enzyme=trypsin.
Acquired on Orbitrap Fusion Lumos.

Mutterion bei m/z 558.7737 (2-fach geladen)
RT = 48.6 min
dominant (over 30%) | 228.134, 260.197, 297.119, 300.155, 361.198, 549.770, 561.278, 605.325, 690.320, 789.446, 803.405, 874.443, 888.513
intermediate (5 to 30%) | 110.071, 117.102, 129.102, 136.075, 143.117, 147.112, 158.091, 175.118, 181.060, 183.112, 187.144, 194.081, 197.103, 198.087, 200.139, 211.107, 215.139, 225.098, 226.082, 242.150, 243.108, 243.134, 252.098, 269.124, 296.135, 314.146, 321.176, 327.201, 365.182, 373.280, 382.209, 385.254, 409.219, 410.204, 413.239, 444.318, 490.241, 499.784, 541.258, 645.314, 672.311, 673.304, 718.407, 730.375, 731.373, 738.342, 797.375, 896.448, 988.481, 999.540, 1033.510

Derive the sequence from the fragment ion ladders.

The neutral mass calculated from the precursor m/z 558.7737 and charge 2+ is 1115.533 Da.

y-ion series, C-terminus onward, starting at 19.018 (water plus a proton):
y1 175.118: +156.100 = R
y2 361.198: +186.080 = W
y3 490.241: +129.043 = E
y4 561.278: +71.037 = A
y5 690.320: +129.042 = E
y6 803.405: +113.085 = L/I
y7 874.443: +71.038 = A
y8 988.481: +114.038 = N
From the last y ion to the whole peptide (MH+): 128.06 = Q

Stepping through the b ions from the N-terminus, beginning from a proton (1.007):
b2 243.108: +242.101 = a gap that may be N + Q (this step gives no order)
b3 314.146: +71.038 = A

The peptide comes out as QNALEAEWR, calculated mass 1115.536 Da. The steps do not tell L from I, so the letters chosen there are not shown by the ladders.

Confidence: 0.99
Fragment matches: 175.118 y1+, 361.198 y2+, 490.241 y3+, 561.278 y4+, 690.320 y5+, 803.405 y6+, 874.443 y7+, 988.481 y8+, 243.108 b2+, 314.146 b3+, 158.091 y1-NH3+, 672.311 y5-H2O+, 225.098 b2-H2O+, 226.082 b2-NH3+, 296.135 b3-H2O+, 297.119 b3-NH3+, 409.219 b4-H2O+, 410.204 b4-NH3+, 738.342 b7-H2O+, 549.770 prec-H2O++, 215.139 int LE-CO, 243.134 int LE